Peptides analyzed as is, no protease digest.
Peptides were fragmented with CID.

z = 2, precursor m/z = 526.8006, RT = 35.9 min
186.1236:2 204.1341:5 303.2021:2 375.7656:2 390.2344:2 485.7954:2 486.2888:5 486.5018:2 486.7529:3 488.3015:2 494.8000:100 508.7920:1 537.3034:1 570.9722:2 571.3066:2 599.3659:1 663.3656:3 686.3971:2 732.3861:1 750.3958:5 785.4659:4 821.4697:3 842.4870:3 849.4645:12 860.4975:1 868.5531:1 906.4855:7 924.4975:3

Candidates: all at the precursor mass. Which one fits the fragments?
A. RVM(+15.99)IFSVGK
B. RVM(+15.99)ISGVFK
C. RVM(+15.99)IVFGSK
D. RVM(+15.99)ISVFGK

A, peptide RVM(+15.99)IFSVGK.

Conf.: 99%
Ions assigned: 186.1236 y(2)-H2O; 204.1341 y(2); 303.2021 y(3); 390.2344 y(4); 494.8000 prec-CH4SO^2; 537.3034 y(5); 599.3659 b(5)-CH4SO; 663.3656 b(5); 686.3971 b(6)-CH4SO; 732.3861 b(6)-H2O; 750.3958 b(6); 785.4659 b(7)-CH4SO; 821.4697 a(7); 842.4870 b(8)-CH4SO; 849.4645 b(7); 906.4855 b(8)